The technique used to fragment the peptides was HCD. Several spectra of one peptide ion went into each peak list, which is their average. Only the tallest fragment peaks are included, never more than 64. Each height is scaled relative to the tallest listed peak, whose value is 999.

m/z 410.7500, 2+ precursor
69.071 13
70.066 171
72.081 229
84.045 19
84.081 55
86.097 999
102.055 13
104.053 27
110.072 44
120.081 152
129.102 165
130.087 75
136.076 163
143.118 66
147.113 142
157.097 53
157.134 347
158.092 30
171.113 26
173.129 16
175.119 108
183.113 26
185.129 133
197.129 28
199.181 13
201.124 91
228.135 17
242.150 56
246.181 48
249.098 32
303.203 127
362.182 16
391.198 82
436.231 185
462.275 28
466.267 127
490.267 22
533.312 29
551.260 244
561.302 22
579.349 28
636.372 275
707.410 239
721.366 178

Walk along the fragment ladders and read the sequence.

A neutral mass of 819.485 Da follows from the precursor at m/z 410.7500 with charge 2+.

Start at 19.018 (water plus a proton) and follow the y series from the C-terminus:
y1 147.113: +128.095 = K
y2 246.181: +99.068 = V
y3 303.203: +57.022 = G
y4 466.267: +163.064 = Y
y5 579.349: +113.082 = L/I
y6 636.372: +57.023 = G
y7 707.410: +71.038 = A
The whole peptide (MH+) lies 113.08 above the last y ion, matching L/I

The b series goes from the N-terminus, and its starting value is a proton (1.007):
b2 185.129: +184.122 = possibly A + L/I (order not shown)
b3 242.150: +57.021 = G

The spectrum matches LAGLYGVK, whose calculated mass is 819.485 Da. The steps do not tell L from I, so the letters chosen there are not shown by the ladders.

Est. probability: 99%
Interpreted peaks: 147.113 [y1], 246.181 [y2], 303.203 [y3], 466.267 [y4], 579.349 [y5], 636.372 [y6], 707.410 [y7], 185.129 [b2], 242.150 [b3], 129.102 [y1-H2O], 130.087 [y1-NH3], 157.134 [a2], 143.118 [internal GL-CO], 157.097 [internal GV], 171.113 [internal GL], 391.198 [internal GLYG], 72.081 [imm. V], 84.081 [imm. K-NH3], 86.097 [imm. L/I], 136.076 [imm. Y]